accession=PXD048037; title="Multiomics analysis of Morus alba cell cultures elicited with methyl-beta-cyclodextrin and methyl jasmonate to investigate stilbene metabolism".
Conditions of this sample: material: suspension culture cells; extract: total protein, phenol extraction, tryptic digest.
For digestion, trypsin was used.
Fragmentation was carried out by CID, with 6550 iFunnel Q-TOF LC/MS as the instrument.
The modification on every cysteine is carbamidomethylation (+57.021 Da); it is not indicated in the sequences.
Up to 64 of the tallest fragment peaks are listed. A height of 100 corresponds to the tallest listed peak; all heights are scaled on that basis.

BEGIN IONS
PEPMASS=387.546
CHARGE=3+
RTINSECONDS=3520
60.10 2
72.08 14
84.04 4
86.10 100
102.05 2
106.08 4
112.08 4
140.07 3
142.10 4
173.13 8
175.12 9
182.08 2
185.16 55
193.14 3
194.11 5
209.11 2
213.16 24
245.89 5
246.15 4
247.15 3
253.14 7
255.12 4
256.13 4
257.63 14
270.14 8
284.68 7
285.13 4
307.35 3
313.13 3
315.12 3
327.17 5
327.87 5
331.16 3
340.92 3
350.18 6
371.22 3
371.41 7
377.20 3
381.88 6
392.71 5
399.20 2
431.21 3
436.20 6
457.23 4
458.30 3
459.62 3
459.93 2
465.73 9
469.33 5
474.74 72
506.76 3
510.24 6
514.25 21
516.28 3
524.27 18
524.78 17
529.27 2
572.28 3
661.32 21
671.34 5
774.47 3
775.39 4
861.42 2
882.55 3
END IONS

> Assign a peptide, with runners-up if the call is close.
LVSSLFHMAR, confident, 99%

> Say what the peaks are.
m/z 86.10: Imm-L/I
m/z 474.74: y8^2
m/z 185.16: a2
m/z 213.16: b2
m/z 514.25: y4
m/z 661.32: y5
m/z 524.27: y9^2
m/z 72.08: Imm-V
m/z 257.63: y4^2
m/z 465.73: y8-H2O^2
m/z 175.12: y1
m/z 381.88: prec-NH3^3
m/z 246.15: y2
m/z 285.13: internal FH
m/z 377.20: y3
m/z 331.16: y5^2
m/z 431.21: y7^2
m/z 861.42: y7

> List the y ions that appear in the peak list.
y1, y2, y3, y4, y5, y7, y8 and y9.

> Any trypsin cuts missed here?
No missed sites.